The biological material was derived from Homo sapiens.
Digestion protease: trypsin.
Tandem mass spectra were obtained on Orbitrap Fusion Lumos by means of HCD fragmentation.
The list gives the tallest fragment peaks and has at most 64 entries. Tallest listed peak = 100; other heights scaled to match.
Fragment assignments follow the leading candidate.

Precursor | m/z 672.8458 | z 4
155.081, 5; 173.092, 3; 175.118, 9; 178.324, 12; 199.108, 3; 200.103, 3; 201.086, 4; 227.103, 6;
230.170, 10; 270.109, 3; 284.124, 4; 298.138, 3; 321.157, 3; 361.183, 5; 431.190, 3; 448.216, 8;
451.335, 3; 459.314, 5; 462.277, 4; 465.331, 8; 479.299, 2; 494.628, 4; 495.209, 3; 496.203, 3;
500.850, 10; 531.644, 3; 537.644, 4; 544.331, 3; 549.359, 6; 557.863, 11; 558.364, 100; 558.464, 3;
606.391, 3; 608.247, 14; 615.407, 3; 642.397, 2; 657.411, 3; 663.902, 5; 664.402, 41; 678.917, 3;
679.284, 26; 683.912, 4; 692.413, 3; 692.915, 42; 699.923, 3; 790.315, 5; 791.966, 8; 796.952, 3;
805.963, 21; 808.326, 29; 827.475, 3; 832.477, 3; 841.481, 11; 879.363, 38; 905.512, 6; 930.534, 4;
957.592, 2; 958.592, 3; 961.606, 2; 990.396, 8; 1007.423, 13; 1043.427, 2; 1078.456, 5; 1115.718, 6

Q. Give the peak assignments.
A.
y(1) +R 175.118
y(3) +GE 361.183
y(4) +S 448.216
y(5) +C[Carbamidomethyl] 608.247
y(6) +A 679.284
y(7) +E 808.326
y(8) +A 879.363
y(9) +Q 1007.423
y(10) +A 1078.456
b(2) +TK[TMT6plex] 459.314
b(4)(2+) +IK[TMT6plex] 465.331
b(5)(2+) +A 500.850
b(6) +D 1115.718
b(6)(2+) 558.364
b(8)(2+) +PD 664.402
b(9)(2+) +G 692.915
b(9)(3+) 462.277
b(10)(3+) +P 494.628
b(11)(2+) +E 805.963
b(11)(3+) 537.644
b(12)(2+) +A 841.481
b(13)(2+) +Q 905.512
y(4)-17 431.190
y(7)-18 790.315
y(9)-17 990.396
y(9)-18(2+) 495.209
b(6)-18(2+) 549.359
b(9)-18(2+) 683.912
b(11)-18(2+) 796.952
b(12)-18(2+) 832.477
int GP 155.081
int EA-28 173.092
int PE-28 199.108
int AQ 200.103
int EA 201.086
int PE 227.103
int PDG 270.109
int ADP 284.124
int PEA 298.138
int PDGPE 496.203
int K[TMT6plex]AD 544.331
int IK[TMT6plex]AD 657.411
whole tag 230.170

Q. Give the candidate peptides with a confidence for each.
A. TK[TMT6plex]IK[TMT6plex]ADPDGPEAQAEAC[Carbamidomethyl]SGER
Estimated probability: 99%

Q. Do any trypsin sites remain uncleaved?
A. Yes, 2: after K2 and K4.

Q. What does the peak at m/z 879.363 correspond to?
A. m/z 879.363 is y(8): the last 8 residues (AEACSGER), charge 1+.

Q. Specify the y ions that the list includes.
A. y1, y3, y4, y5, y6, y7, y8, y9 and y10.

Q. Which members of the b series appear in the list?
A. b2, b4, b5, b6, b8, b9, b10, b11, b12 and b13.